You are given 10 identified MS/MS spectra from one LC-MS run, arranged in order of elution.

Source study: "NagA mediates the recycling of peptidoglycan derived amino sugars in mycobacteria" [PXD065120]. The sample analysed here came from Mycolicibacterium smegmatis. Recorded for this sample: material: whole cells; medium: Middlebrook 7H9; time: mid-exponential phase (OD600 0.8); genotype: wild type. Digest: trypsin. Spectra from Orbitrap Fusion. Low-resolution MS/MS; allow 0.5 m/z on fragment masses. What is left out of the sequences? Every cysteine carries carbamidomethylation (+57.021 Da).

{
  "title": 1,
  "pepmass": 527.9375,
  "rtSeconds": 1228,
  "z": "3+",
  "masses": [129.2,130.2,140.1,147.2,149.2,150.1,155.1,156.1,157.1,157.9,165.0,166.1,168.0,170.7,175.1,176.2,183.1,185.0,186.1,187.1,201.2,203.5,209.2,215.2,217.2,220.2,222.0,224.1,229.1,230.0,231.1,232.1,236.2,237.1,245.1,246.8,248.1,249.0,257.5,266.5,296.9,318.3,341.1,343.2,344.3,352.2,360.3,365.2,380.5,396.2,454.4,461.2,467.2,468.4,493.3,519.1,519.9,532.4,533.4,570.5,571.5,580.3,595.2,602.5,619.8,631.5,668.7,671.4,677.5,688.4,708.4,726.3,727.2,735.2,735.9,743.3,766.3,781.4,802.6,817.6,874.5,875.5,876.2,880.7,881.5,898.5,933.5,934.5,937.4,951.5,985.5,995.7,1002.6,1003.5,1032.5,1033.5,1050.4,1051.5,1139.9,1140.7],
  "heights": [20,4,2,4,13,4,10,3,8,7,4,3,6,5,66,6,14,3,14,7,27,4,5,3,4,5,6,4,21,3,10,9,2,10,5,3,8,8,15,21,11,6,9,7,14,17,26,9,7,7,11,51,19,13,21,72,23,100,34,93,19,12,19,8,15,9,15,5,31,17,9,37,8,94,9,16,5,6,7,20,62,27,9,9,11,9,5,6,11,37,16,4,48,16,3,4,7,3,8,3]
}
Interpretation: IDDVHQGEGVATGKR
P(correct): 99%
Modifications: none
Formula: C65H108N22O24
Precursor mass error: -0.0 ppm
Bond coverage: 13 of 14
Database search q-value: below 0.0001
Stretches of unproven order: G13-K14
Interpreted peaks: y1 (175.1) | y3 (360.3) | y4 (461.2) | y5 (532.4) | y7 (688.4) | y8 (817.6) | y9 (874.5) | y10 (1002.6) | y11++ (570.5) | y12++ (619.8) | y13++ (677.5) | y14++ (735.2) | b2 (229.1) | b3 (344.3) | b5 (580.3) | b6 (708.4) | b9 (951.5) | y1-H2O (157.1) | y10-NH3 (985.5) | b9-H2O++ (467.2) | b10-H2O (1032.5) | b10-NH3 (1033.5) | a2 (201.2) | y6 or b13-H2O++ (631.5) | y5 13C (533.4) | y9 13C (875.5) | y10 13C (1003.5)

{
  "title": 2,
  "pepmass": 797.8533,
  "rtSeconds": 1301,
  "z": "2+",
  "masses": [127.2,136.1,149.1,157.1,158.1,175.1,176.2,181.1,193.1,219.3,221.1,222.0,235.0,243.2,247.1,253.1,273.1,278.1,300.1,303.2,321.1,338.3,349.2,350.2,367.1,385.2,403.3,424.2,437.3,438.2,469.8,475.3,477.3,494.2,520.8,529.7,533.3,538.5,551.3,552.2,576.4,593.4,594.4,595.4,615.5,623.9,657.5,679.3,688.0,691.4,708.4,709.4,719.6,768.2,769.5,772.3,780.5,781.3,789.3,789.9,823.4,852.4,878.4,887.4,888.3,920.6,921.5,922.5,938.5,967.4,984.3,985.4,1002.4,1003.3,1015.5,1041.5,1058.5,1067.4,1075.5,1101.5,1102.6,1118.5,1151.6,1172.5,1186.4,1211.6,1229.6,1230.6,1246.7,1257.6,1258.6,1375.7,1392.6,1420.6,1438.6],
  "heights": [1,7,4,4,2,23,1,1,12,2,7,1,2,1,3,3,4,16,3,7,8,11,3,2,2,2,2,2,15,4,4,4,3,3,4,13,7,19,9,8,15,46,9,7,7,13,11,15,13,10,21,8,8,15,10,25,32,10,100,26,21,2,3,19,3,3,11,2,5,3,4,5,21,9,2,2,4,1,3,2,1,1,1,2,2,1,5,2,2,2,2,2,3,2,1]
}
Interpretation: GYGAGNHDDDVRYR
P(correct): 99%
Modifications: none
Formula: C66H95N23O24
Precursor mass error: +0.0 ppm
Bond coverage: 12 of 13
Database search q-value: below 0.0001
Stretches of unproven order: G5-N6
Interpreted peaks: y1 (175.1) | y2 (338.3) | y3 (494.2) | y4 (593.4) | y5 (708.4) | y6 (823.4) | y7 (938.5) | y7++ (469.8) | y8 (1075.5) | y8++ (538.5) | y10++ (623.9) | y12++ (688.0) | y13++ (769.5) | b2 (221.1) | b3 (278.1) | b4 (349.2) | b7 (657.5) | b8 (772.3) | b9 (887.4) | b10 (1002.4) | b11 (1101.5) | b11++ (551.3) | b12 (1257.6) | b13 (1420.6) | y1-H2O (157.1) | y3-NH3 (477.3) | y4-NH3 (576.4) | y5-NH3 (691.4) | y7-H2O (920.6) | y7-NH3 (921.5) | y8-NH3 (1058.5) | b10-NH3 (985.4) | a2 (193.1) | a13 (1392.6) | a4 or y2-NH3 (321.1) | prec-H2O++ (789.3) | immonium Y (136.1) | y4 13C (594.4) | y5 13C (709.4) | b9 13C (888.3) | y7-NH3 13C (922.5) | b10 13C (1003.3) | b11 13C (1102.6) | b12 13C (1258.6)

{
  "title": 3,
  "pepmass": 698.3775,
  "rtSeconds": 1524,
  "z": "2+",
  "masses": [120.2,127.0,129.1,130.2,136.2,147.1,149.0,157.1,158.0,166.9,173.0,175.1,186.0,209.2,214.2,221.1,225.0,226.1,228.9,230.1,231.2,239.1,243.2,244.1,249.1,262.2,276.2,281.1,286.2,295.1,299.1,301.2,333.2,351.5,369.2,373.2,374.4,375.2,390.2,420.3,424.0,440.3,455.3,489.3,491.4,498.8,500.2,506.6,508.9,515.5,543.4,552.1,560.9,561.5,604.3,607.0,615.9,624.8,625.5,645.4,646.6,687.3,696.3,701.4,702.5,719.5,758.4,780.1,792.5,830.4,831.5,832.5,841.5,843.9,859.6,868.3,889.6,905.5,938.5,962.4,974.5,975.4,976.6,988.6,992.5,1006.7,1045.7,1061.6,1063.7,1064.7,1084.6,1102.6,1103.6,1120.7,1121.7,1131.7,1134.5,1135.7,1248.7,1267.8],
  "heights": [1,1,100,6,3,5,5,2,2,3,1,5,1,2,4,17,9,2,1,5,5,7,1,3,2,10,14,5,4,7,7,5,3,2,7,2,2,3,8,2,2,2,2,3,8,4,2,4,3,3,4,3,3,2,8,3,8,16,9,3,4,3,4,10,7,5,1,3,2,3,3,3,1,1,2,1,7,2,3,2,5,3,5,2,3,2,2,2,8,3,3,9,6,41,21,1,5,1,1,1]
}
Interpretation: FKGSSGIDLTKDK
P(correct): 99%
Modifications: none
Formula: C61H102N16O21
Precursor mass error: -0.1 ppm
Bond coverage: 11 of 12
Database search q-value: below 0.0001
Stretches of unproven order: G6-I7
Interpreted peaks: y1 (147.1) | y2 (262.2) | y3 (390.2) | y4 (491.4) | y5 (604.3) | y6 (719.5) | y8 (889.6) | y9 (976.6) | y10 (1063.7) | y11 (1120.7) | y11++ (560.9) | y12++ (624.8) | b2 (276.2) | b3 (333.2) | b4 (420.3) | b8 (792.5) | b9 (905.5) | b10 (1006.7) | y1-H2O (129.1) | y3-NH3 (373.2) | y6-H2O (701.4) | y11-H2O (1102.6) | y12-H2O++ (615.9) | b5-H2O (489.3) | b10-H2O (988.6) | y10 13C (1064.7) | y11 13C (1121.7)

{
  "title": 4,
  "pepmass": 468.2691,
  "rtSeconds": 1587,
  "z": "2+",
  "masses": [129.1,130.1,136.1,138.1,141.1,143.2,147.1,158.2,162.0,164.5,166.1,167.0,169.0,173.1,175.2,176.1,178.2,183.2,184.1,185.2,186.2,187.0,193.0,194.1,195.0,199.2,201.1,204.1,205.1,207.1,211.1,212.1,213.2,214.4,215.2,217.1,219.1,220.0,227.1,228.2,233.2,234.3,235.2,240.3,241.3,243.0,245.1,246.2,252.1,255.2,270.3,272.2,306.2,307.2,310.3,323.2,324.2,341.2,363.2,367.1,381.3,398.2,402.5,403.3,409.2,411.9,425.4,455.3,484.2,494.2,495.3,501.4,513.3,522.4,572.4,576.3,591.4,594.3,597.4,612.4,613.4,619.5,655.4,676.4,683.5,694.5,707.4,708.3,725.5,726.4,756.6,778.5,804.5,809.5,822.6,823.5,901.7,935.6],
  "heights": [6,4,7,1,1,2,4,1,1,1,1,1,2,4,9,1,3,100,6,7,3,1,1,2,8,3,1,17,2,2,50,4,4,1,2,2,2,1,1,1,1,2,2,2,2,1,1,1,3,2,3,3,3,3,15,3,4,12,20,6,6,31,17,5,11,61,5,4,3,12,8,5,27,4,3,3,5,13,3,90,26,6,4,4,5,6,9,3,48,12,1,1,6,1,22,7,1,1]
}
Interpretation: LPIVDGHGK
P(correct): 99%
Modifications: none
Formula: C42H70N12O12
Precursor mass error: +0.0 ppm
Bond coverage: 8 of 8
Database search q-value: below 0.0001
Stretches of unproven order: none
Interpreted peaks: y1 (147.1) | y2 (204.1) | y3 (341.2) | y4 (398.2) | y5 (513.3) | y6 (612.4) | y7 (725.5) | y7++ (363.2) | y8 (822.6) | y8++ (411.9) | b2 (211.1) | y1-H2O (129.1) | y4-NH3 (381.3) | y6-H2O (594.3) | y7-H2O (707.4) | y8-H2O (804.5) | b3-H2O (306.2) | a2 (183.2) | y6 13C (613.4) | y7 13C (726.4) | y8 13C (823.5)

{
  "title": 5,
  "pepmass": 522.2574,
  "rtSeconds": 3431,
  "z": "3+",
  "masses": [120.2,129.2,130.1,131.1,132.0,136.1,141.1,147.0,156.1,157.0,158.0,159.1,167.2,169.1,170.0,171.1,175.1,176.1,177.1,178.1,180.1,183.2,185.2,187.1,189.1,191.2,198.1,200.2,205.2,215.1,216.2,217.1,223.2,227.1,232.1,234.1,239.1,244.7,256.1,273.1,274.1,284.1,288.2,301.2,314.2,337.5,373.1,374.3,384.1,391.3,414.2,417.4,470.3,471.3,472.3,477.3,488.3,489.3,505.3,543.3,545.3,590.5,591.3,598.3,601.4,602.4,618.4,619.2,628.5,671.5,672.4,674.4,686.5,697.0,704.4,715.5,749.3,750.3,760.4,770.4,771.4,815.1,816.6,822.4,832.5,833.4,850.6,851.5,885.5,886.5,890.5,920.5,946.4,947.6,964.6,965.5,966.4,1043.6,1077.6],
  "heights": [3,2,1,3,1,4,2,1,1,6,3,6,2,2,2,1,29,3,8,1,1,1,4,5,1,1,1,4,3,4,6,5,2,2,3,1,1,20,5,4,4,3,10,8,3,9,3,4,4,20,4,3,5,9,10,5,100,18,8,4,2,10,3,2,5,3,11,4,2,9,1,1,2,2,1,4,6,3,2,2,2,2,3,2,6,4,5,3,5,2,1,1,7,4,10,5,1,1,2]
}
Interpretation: GFYHLMTNLPSER
P(correct): 99%
Modifications: none
Formula: C70H105N19O20S
Precursor mass error: -0.0 ppm
Bond coverage: 9 of 12
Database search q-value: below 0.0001
Stretches of unproven order: G1-F2, Y3-H4, S11-E12
Interpreted peaks: y1 (175.1) | y3 (391.3) | y4 (488.3) | y4++ (244.7) | y5 (601.4) | y5++ (301.2) | y6 (715.5) | b2 (205.2) | b4 (505.3) | b5 (618.4) | b6 (749.3) | b7 (850.6) | b8 (964.6) | y4-H2O (470.3) | y4-NH3 (471.3) | y10-H2O++ (590.5) | b2-H2O (187.1) | b7-H2O (832.5) | b8-H2O (946.4) | a2 (177.1) | immonium F (120.2) | immonium Y (136.1) | y4 13C (489.3) | b5 13C (619.2) | b6 13C (750.3) | b7-H2O 13C (833.4) | b7 13C (851.5) | b8 13C (965.5)

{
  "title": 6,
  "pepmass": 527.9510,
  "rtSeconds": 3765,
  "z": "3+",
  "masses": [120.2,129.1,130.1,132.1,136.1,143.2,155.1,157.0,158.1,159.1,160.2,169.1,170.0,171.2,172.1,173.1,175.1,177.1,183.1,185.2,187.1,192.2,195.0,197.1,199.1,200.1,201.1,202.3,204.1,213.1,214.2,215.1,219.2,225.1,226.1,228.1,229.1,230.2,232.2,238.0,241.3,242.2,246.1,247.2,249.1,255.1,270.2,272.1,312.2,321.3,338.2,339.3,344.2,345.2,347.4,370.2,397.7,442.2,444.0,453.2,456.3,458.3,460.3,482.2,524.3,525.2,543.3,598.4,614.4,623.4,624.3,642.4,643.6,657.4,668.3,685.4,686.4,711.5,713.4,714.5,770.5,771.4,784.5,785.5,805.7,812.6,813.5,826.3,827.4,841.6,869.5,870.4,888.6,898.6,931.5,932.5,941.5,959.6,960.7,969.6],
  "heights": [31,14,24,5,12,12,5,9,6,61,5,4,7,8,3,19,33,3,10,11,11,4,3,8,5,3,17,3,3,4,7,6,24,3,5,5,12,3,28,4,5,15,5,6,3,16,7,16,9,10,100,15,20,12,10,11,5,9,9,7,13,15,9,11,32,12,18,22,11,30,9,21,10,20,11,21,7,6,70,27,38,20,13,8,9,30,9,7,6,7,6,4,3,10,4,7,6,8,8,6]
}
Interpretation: LRGDTVAVFVADYR
P(correct): 99%
Modifications: none
Formula: C71H112N20O21
Precursor mass error: +0.1 ppm
Bond coverage: 10 of 13
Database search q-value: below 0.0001
Stretches of unproven order: L1-R2, G3-T5
Interpreted peaks: y1 (175.1) | y2 (338.2) | y3 (453.2) | y4 (524.3) | y5 (623.4) | y5++ (312.2) | y6 (770.5) | y7 (869.5) | b2 (270.2) | b5 (543.3) | b5++ (272.1) | b6 (642.4) | b7 (713.4) | b8 (812.6) | b9 (959.6) | a2 (242.2) | immonium F (120.2) | immonium Y (136.1) | y4 13C (525.2) | y5 13C (624.3) | b6 13C (643.6) | b7 13C (714.5) | y6 13C (771.4) | b8 13C (813.5)

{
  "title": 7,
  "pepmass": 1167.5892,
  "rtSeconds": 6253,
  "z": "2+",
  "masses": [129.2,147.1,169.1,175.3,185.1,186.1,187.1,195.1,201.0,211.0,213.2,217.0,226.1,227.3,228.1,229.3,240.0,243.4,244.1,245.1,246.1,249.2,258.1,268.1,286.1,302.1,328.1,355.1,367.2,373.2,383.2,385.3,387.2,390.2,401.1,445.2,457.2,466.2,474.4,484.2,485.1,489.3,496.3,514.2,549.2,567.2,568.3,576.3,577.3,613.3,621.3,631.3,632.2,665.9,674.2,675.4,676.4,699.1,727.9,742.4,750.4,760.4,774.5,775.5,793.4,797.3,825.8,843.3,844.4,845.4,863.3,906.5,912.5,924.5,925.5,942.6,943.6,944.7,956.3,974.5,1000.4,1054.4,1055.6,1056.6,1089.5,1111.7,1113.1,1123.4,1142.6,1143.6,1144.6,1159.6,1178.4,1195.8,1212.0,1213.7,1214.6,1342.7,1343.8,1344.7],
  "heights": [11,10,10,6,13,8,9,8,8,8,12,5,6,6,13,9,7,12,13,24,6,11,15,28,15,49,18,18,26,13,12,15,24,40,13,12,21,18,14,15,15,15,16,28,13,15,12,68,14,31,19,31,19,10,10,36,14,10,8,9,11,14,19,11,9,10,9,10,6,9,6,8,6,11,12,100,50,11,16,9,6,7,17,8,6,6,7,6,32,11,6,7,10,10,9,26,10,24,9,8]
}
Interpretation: ETDEGVFTLEASLPAVVSVNEK
P(correct): 99%
Modifications: none
Formula: C102H164N24O38
Precursor mass error: +0.0 ppm
Bond coverage: 13 of 21
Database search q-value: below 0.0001
Stretches of unproven order: E1-V6, F7-L9, N20-E21
Interpreted peaks: y1 (147.1) | y3 (390.2) | y4 (489.3) | y5 (576.3) | y6 (675.4) | y7 (774.5) | y8 (845.4) | y9 (942.6) | y10 (1055.6) | y11 (1142.6) | y12 (1213.7) | y13 (1342.7) | b6 (631.3) | y1-H2O (129.2) | y2-H2O (258.1) | y3-NH3 (373.2) | y9-H2O (924.5) | y9-NH3 (925.5) | b2-H2O (213.2) | b3-H2O (328.1) | b4-H2O (457.2) | b5-H2O (514.2) | b6-H2O (613.3) | b7-H2O (760.4) | b9-H2O (974.5) | a7 (750.4) | y5 13C (577.3) | y6 13C (676.4) | y7 13C (775.5) | y9 13C (943.6) | y10 13C (1056.6) | y11 13C (1143.6) | y12 13C (1214.6) | y13 13C (1343.8)

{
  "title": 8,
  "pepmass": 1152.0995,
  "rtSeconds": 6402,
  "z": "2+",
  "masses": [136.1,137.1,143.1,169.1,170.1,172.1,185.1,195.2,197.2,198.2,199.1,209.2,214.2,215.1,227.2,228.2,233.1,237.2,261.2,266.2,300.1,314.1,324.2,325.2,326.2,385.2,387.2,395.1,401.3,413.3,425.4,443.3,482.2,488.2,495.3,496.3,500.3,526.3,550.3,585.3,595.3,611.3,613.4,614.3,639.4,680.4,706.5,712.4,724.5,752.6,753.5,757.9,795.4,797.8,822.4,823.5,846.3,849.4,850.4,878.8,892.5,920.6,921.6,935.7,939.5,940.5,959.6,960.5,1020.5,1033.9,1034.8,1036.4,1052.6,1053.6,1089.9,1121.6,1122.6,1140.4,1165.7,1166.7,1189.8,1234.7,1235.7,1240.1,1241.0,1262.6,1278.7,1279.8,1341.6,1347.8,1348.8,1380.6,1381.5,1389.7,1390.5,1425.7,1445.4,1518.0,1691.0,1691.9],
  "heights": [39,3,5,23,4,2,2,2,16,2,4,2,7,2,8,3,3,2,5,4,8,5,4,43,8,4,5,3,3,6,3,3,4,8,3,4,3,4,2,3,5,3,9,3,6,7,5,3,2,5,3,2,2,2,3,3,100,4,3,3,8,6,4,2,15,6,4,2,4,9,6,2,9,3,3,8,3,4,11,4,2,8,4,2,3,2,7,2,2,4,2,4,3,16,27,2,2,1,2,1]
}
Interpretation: AVESPEPPAFLLLGSDALSAYR
P(correct): 99%
Modifications: none
Formula: C105H163N25O33
Precursor mass error: -0.0 ppm
Bond coverage: 10 of 21
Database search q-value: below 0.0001
Stretches of unproven order: A1-E3, P5-E6, P7-F10, G14-S15, A17-L18, S19-R22
Interpreted peaks: y4 (496.3) | y6 (680.4) | y7 (795.4) | y9 (939.5) | y10 (1052.6) | y11 (1165.7) | y12 (1278.7) | y16 (1691.0) | y16++ (846.3) | b3 (300.1) | b4 (387.2) | b6 (613.4) | b6-H2O (595.3) | b11-NH3 (1121.6) | b12-NH3 (1234.7) | a2 (143.1) | a6 (585.3) | immonium Y (136.1) | b6 13C (614.3) | y9 13C (940.5) | y10 13C (1053.6) | b11-NH3 13C (1122.6) | y11 13C (1166.7) | b12-NH3 13C (1235.7) | y12 13C (1279.8) | y16 13C (1691.9)

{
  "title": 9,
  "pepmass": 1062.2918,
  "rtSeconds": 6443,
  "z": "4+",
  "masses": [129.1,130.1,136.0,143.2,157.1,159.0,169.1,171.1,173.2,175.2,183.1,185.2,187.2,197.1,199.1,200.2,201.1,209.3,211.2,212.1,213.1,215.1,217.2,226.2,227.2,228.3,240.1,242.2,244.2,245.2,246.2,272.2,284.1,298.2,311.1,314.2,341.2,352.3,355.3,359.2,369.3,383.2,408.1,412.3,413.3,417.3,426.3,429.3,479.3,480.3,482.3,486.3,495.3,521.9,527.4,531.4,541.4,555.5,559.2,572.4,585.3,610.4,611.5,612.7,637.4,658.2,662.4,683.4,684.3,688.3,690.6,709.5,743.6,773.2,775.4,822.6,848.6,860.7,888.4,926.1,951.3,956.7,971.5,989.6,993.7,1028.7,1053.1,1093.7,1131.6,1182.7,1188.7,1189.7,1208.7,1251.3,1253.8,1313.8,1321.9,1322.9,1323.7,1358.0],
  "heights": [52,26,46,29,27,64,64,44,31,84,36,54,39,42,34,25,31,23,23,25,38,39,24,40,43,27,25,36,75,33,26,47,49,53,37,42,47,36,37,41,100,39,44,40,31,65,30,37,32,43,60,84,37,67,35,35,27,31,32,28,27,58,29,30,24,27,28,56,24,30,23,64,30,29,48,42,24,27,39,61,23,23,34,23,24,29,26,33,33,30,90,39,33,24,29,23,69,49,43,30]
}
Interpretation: RDTWESLTAAGLDSVPVNTFSYYDHVLDTAVLVGALPPR
P(correct): 99%
Modifications: none
Formula: C192H293N49O60
Precursor mass error: -0.0 ppm
Bond coverage: 17 of 38
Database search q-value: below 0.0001
Stretches of unproven order: R1-T3, L12-V26, T29-V31, G34-A35
Interpreted peaks: y1 (175.2) | y3 (369.3) | y4 (482.3) | y6 (610.4) | y7 (709.5) | y8 (822.6) | y11 (1093.7) | y12 (1208.7) | y13 (1321.9) | b3++ (187.2) | b4 (559.2) | b5 (688.3) | b6 (775.4) | b7 (888.4) | b8 (989.6) | b8++ (495.3) | b10 (1131.6) | b11 (1188.7) | y1-H2O (157.1) | y24-H2O++ (1313.8) | b4-H2O (541.4) | b8-H2O (971.5) | a1 (129.1) | a2 (244.2) | y2 or b2 (272.2) | immonium Y (136.0) | immonium W (159.0) | y6 13C (611.5) | b11 13C (1189.7)

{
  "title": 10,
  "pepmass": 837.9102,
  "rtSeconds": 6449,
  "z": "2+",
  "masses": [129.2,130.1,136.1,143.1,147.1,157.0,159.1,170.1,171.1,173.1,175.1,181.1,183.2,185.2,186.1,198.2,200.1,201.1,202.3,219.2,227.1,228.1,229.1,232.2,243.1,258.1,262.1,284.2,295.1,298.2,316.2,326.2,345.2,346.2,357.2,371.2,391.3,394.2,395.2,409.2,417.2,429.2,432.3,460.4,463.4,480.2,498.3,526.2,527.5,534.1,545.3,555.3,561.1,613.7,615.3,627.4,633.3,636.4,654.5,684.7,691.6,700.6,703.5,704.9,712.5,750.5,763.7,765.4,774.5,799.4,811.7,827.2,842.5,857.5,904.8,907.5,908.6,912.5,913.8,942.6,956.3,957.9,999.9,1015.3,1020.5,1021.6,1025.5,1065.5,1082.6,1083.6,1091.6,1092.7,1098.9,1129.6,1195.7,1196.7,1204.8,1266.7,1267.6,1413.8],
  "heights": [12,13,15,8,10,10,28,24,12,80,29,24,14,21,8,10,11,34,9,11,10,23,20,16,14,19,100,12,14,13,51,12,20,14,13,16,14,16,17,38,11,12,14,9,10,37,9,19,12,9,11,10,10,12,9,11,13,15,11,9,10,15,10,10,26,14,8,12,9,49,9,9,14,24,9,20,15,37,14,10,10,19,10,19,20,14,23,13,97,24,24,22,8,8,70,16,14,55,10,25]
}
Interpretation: NM[Oxidation]FALGLLSWMYGR
P(correct): 99%
Modifications: oxidation on M2
Formula: C77H115N19O19S2
Precursor mass error: +0.0 ppm
Bond coverage: 11 of 13
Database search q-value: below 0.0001
Stretches of unproven order: N1-M2, S9-W10
Interpreted peaks: y1 (175.1) | y2 (232.2) | y3 (395.2) | y4 (526.2) | y6 (799.4) | y7 (912.5) | y8 (1025.5) | y9 (1082.6) | y10 (1195.7) | y11 (1266.7) | y12 (1413.8) | b2 (262.1) | b3 (409.2) | b4 (480.2) | y9-NH3 (1065.5) | b6-NH3 (633.3) | immonium Y (136.1) | immonium W (159.1) | y9 13C (1083.6) | y10 13C (1196.7) | y11 13C (1267.6)